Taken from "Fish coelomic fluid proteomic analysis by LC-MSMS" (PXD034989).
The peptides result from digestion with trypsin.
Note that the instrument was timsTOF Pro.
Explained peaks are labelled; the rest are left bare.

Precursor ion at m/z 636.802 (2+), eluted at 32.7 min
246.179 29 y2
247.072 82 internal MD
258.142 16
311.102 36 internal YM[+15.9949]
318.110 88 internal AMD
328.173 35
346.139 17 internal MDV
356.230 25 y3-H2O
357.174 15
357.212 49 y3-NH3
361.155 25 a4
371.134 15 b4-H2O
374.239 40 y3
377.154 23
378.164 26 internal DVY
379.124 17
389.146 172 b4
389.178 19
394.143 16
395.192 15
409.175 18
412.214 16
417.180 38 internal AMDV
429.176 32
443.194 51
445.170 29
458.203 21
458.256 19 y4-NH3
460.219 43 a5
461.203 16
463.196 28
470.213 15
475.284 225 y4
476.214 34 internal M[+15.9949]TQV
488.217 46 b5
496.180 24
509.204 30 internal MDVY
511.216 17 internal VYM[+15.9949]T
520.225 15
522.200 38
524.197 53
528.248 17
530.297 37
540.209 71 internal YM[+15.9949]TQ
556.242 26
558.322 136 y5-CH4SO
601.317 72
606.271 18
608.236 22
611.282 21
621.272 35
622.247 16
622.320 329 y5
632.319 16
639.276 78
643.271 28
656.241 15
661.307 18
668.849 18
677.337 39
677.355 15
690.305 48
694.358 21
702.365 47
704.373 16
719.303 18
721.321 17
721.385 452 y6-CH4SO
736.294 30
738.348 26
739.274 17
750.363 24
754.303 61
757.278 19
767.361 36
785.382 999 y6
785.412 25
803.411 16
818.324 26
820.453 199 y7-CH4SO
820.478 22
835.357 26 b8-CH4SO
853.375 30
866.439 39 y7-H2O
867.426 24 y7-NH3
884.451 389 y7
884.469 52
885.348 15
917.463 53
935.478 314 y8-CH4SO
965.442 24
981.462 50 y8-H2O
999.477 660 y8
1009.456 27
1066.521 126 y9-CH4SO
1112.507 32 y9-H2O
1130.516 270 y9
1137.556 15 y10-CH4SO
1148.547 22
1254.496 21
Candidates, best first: {"AAMDVYM[+15.9949]TQVK": "99%"}
Modified residues: oxidation on M7; Theoretical neutral mass: 1271.5890 Da